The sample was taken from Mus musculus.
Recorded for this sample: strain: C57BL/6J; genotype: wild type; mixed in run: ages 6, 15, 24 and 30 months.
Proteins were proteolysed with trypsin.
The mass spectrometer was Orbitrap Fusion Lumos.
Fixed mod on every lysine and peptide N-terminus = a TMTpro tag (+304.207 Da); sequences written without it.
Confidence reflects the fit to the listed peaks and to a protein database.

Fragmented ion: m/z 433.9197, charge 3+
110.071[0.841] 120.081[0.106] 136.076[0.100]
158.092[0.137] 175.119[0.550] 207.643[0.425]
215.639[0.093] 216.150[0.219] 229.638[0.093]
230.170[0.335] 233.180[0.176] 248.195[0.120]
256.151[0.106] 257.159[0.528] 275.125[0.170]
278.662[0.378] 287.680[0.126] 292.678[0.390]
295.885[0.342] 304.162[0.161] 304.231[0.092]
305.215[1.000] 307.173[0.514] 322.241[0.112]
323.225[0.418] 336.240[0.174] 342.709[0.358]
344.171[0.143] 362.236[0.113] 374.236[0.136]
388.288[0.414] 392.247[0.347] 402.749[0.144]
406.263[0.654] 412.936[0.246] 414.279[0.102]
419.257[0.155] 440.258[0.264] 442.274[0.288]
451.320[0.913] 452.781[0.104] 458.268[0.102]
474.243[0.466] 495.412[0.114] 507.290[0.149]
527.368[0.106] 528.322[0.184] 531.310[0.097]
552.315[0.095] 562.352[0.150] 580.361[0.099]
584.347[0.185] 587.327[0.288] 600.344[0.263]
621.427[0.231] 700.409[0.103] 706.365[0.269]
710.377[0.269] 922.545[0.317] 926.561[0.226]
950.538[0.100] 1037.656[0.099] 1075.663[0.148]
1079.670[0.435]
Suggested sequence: H[Oxidation]AALLGGGQR
Probability: 65%
Precursor neutral mass: 1298.737 Da
Identified fragments:
- 110.07: H immonium
- 158.09: y(1)-NH3+
- 175.12: y(1)+
- 229.64: b(1)++
- 256.15: b(2)-H2O++
- 305.22: whole tag
- 442.27: b(6)++
- 458.27: b(1)+
- 474.24: y(5)+
- 587.33: y(6)+
- 600.34: b(3)+
- 700.41: y(7)+
- 922.55: b(7)-H2O+